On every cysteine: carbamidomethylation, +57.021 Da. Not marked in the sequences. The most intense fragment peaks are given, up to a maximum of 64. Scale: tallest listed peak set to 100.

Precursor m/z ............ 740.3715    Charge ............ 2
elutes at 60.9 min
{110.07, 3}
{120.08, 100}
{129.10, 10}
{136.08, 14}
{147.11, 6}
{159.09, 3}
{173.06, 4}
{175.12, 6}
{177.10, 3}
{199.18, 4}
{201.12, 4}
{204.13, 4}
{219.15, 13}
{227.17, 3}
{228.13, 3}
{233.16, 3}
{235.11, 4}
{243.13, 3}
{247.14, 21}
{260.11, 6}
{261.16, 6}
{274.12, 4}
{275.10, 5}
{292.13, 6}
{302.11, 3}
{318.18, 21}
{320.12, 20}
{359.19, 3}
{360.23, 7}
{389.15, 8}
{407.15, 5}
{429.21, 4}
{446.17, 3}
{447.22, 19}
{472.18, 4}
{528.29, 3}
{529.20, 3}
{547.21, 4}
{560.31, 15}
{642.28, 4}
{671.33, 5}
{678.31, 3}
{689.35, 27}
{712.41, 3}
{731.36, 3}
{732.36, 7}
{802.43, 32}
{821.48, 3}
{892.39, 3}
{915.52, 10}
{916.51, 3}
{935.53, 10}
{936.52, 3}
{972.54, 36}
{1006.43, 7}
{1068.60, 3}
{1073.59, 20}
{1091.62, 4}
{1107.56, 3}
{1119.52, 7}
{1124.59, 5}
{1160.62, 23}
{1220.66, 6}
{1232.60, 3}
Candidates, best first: {"DGFSTGLIEIEGGGK": "99%"}
Precursor mass error: +2.1 ppm
Cleavages seen: 13 of 14
Protein match: Glycine-rich cell wall structural protein 1.8-like (PSYICH_LOCUS6022, A0A9P0CP03)
Protein positions: 605-619
Species: Psylliodes chrysocephalus
Stretches of unproven order: D1-G2
Peak labels:
ion	m/z
F immonium	120.08
y1-H2O	129.10
y1	147.11
b2	173.06
int(LI-CO)	199.18
y2	204.13
int(LI)	227.17
int(FS)	235.11
int(IE)	243.13
y3	261.16
a3	292.13
b3-H2O	302.11
y4	318.18
b3	320.12
int(STGL)	359.19
b4-H2O	389.15
b4	407.15
y5-H2O	429.21
y5	447.22
y11-H2O^2+	528.29
b6-H2O	547.21
y6	560.31
y7-H2O	671.33
b7	678.31
y7	689.35
parent-H2O^2+	731.36
y8	802.43
y9	915.52
y10	972.54
y11	1073.59
y12	1160.62

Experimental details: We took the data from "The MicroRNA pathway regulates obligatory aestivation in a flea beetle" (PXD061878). Material from Psylliodes chrysocephalus was analysed. Sample details: material: whole body, adult females (pool of 4). enzyme=trypsin. Instrument = Q Exactive; fragmentation = HCD.